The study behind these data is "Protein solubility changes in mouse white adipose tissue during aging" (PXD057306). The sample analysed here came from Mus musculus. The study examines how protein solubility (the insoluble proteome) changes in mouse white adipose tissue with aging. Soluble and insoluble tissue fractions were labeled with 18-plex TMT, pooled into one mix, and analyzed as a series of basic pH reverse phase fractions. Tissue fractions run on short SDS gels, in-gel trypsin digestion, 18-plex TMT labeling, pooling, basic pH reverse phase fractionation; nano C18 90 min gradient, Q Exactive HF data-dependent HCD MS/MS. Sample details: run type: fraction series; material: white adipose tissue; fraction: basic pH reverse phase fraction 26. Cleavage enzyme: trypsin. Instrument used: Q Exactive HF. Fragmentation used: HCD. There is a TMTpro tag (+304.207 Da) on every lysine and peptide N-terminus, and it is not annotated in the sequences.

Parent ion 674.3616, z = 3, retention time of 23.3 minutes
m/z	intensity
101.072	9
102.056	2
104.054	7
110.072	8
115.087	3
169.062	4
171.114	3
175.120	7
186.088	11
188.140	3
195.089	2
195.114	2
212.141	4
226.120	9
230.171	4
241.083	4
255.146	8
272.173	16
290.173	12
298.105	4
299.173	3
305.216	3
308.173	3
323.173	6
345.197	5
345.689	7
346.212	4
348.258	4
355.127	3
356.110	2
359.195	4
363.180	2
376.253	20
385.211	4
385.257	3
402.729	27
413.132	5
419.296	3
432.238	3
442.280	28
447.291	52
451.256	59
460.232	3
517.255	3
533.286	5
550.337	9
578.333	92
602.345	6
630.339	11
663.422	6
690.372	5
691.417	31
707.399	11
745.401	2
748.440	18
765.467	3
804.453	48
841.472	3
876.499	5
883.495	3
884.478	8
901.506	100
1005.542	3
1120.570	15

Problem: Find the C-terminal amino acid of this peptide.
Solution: Arginine (R)

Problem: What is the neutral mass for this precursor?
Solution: Take the m/z, subtract 1.00728, multiply what remains by 3, and you get 2020.063 Da.

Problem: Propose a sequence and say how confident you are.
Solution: AAMLGQEDPPQHGLPR
Certainty: almost certain, 99%
Lower-ranked matches: none found

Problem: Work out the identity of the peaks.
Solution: 101.072 (immonium Q) | 102.056 (immonium E) | 104.054 (immonium M) | 110.072 (immonium H) | 171.114 (internal-LG) | 175.120 (y1) | 186.088 (internal-GQ) | 195.089 (internal-HG) | 195.114 (internal-PP) | 226.120 (internal-PQ) | 255.146 (y2-NH3) | 272.173 (y2) | 290.173 (y5 2+) | 299.173 (internal-LGQ) | 305.216 (tag ion) | 308.173 (internal-HGL) | 323.173 (internal-PPQ) | 345.689 (y6-NH3 2+) | 348.258 (a1) | 363.180 (internal-PQH) | 376.253 (b1) | 385.257 (y3) | 402.729 (y7 2+) | 419.296 (a2) | 442.280 (y4) | 447.291 (b2) | 451.256 (y8 2+) | 460.232 (internal-PPQH) | 517.255 (internal-PPQHG) | 533.286 (internal-PQHGL) | 550.337 (a3) | 578.333 (b3) | 630.339 (internal-PPQHGL) | 663.422 (a4) | 690.372 (y6-NH3) | 691.417 (b4) | 707.399 (y6) | 748.440 (b5) | 804.453 (y7) | 876.499 (b6) | 884.478 (y8-NH3) | 901.506 (y8) | 1005.542 (b7) | 1120.570 (b8)